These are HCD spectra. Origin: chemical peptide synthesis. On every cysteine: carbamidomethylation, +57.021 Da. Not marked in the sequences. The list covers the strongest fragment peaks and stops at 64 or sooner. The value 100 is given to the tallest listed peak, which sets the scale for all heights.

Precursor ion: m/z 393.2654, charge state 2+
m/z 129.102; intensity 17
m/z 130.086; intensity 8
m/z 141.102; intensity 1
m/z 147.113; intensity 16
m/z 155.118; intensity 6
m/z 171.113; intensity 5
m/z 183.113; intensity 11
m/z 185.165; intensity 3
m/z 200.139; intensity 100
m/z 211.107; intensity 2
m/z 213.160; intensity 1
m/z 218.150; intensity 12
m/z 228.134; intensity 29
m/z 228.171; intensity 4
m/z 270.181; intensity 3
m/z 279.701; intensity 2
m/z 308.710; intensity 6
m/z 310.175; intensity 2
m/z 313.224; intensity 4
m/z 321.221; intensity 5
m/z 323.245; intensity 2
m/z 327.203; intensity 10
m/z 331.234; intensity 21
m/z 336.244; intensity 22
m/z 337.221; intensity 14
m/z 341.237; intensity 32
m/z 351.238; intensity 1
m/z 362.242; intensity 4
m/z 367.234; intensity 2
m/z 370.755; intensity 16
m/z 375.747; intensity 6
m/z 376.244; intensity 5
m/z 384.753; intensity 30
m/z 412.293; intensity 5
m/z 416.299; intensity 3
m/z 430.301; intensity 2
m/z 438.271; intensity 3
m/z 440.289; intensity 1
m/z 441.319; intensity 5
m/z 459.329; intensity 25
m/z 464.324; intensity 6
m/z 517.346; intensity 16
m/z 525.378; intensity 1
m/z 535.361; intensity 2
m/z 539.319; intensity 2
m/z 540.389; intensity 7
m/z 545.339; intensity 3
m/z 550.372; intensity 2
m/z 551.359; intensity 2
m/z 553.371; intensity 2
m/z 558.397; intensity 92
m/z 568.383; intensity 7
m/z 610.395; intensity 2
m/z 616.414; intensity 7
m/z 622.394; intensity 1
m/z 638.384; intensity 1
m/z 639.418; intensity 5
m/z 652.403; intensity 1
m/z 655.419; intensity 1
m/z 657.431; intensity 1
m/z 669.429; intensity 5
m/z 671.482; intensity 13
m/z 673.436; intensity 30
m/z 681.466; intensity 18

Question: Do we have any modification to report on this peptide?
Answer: No, none.

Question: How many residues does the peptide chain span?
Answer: Residues: 7.

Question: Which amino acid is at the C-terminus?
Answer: K (lysine).

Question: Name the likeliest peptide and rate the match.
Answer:
1. NLVKLAK (firm)

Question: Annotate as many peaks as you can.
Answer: 129.102 -> y1-H2O; 130.086 -> y1-NH3; 147.113 -> y1; 185.165 -> int(LV-CO); 200.139 -> a2; 211.107 -> b2-NH3; 213.160 -> int(LV); 218.150 -> y2; 228.134 -> b2; 228.171 -> int(VK); 279.701 -> y5++; 310.175 -> b3-NH3; 313.224 -> y3-H2O; 327.203 -> b3; 331.234 -> y3; 336.244 -> y6++; 384.753 -> precursor-NH3++; 412.293 -> int(VKLA); 438.271 -> b4-NH3; 441.319 -> y4-H2O; 459.329 -> y4; 540.389 -> a5; 550.372 -> b5-H2O; 551.359 -> b5-NH3; 558.397 -> y5; 568.383 -> b5; 622.394 -> b6-NH3; 639.418 -> b6; 671.482 -> y6

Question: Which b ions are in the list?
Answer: b2, b3, b5 and b6.

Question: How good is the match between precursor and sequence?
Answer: The theoretical m/z is 393.2658, which gives an error of -1.1 ppm.